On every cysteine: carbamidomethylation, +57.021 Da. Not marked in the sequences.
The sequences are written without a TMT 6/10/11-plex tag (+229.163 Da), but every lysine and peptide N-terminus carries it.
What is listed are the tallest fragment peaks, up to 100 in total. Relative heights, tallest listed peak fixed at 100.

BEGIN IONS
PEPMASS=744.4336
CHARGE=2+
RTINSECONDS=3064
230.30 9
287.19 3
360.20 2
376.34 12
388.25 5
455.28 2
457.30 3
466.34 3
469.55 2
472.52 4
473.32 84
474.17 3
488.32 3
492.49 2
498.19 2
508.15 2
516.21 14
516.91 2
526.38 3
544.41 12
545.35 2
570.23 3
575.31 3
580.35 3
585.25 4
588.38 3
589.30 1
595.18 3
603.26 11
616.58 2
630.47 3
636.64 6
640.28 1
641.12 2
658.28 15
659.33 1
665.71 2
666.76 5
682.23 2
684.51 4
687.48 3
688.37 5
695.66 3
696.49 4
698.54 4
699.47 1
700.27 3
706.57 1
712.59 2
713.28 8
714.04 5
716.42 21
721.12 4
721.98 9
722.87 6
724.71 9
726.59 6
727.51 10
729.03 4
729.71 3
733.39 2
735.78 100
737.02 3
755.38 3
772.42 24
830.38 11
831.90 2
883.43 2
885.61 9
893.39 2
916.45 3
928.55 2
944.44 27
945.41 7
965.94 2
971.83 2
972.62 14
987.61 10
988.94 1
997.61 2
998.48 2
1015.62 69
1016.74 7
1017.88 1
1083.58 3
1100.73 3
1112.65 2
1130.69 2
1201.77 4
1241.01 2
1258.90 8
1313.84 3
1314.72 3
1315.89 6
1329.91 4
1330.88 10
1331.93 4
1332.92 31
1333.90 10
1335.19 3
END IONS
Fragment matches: y1 +K at 376.34; y2 +P at 473.32; y3 +A at 544.41; y4 +N at 658.28; y5 +N at 772.42; y6 +I at 885.61; y7 +S at 972.62; y8 +Q at 1100.73; y9 +T at 1201.77; b1 +G at 287.19; b2 +T at 388.25; b3 +Q at 516.21; b4 +S at 603.26; b5 +I at 716.42; b6 +N at 830.38; b7 +N at 944.44; b8 +A at 1015.62; b9 +P at 1112.65; y2-H2O at 455.28; y3-H2O at 526.38; y5-NH3 at 755.38; y8-NH3 at 1083.58; b3-H2O at 498.19; b4-H2O at 585.25; b5-H2O at 698.54; b8-H2O at 997.61; a2 at 360.20; a3 at 488.32; a4 at 575.31; a8 at 987.61; parent-H2O^2+ at 735.78; y2 M+1 at 474.17; y3 M+1 at 545.35; y4 M+1 at 659.33; b7 M+1 at 945.41; b8 M+1 at 1016.74
Rank 1: GTQSINNAPK
Conf.: high, 99%
PTMs: only the fixed ones | Calculated monoisotopic mass: 1486.8509 Da | From protein: Tubulin gamma chain (PAPYR_7514, A0ABQ8UFI4) | Location: 641-650 | Taxon: Paratrimastix pyriformis | Neutral mass: 1486.853 Da | Order not shown by the fragments: none

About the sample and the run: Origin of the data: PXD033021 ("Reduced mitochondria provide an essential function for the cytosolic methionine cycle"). organism=Paratrimastix pyriformis. Recorded for this sample: material: cells; tmt channels: differential centrifugation subcellular fractions (LOPIT). Digestion was done with trypsin. Setup: Orbitrap Fusion, CID. MS2 resolution: low (0.5 m/z tolerance).